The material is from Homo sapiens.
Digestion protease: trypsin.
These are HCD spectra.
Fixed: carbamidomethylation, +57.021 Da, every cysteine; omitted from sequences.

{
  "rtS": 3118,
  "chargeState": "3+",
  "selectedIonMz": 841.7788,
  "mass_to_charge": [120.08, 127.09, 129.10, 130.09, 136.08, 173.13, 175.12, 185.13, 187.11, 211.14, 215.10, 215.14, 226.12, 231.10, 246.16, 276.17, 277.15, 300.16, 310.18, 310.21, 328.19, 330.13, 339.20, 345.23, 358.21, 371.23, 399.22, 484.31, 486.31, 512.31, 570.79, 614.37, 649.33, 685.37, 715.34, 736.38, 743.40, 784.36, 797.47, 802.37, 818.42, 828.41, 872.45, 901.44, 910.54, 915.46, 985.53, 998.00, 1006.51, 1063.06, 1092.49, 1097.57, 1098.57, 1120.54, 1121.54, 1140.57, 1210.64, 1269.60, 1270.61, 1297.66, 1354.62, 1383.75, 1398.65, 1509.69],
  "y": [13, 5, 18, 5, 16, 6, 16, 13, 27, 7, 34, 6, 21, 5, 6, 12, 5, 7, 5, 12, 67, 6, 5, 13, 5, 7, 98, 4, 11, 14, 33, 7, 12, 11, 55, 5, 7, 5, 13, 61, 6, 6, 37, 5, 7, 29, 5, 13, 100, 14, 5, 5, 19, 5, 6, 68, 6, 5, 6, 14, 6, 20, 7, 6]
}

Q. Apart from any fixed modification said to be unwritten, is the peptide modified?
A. None to report.

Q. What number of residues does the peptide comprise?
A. 22 residues in total.

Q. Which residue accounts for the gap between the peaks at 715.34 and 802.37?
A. The residue mass of serine (S) is 87.03, which matches the gap of 87.03.

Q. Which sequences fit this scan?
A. {"DVLALPIFKQEEPQLSPENEAR": "high, 99%"}

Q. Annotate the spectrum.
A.
1006.51 y17++
399.22 b4
1140.57 y10
328.19 b3
802.37 y7
715.34 y6
215.10 b2
570.79 y10++
915.46 y8
187.11 a2
226.12 internal PQ
1383.75 b12
1098.57 y19++
175.12 y1
512.31 b5
1063.06 y18++
120.08 imm F
185.13 internal LA
998.00 y17-NH3++
276.17 internal FK
486.31 internal PIFK
371.23 a4
1398.65 y12
614.37 internal PIFKQ
211.14 internal LP
1509.69 y13-NH3
246.16 y2
901.44 y15++
339.20 internal PQL
358.21 internal PIF
1269.60 y11
784.36 y7-H2O
310.18 b3-H2O
484.31 a5

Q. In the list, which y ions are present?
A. y1, y2, y6, y7, y8, y10, y11, y12, y15, y17, y18 and y19.

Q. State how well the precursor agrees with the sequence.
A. Compared with the calculated m/z (841.7745), the error amounts to +5.1 ppm.